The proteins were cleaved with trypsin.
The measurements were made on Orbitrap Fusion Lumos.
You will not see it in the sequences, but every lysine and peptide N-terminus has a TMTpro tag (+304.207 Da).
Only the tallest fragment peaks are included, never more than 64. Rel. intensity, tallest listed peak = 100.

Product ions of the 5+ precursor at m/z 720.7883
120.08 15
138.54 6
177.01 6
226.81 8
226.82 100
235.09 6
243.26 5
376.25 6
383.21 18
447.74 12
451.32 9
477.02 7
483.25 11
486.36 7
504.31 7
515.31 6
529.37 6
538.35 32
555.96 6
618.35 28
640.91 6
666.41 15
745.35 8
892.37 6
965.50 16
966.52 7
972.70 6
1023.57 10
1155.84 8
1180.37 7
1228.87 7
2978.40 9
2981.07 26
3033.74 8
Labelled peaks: {"imm. F": 120.08, "b1+": 376.25, "y1+": 451.32, "b2+": 504.31, "y2+": 538.35, "b3+": 618.35, "y3+": 666.41, "b6+": 965.50, "y15++": 1023.57}
Best match: AQNFEAVAQYQFDFGLRPSLAYLQSK (0.90)
Molecular formula: C154[13C]14H253N37[15N]4O46 | Calculated mass: 3598.9069 Da | Error: -0.5 ppm | Matched intensity: 31% | Backbone bonds with an ion: 8 of 25 | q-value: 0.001 | Neutral mass: 3598.905 Da | Order taken from the database: F4-A6, V7-Q11, F12-L23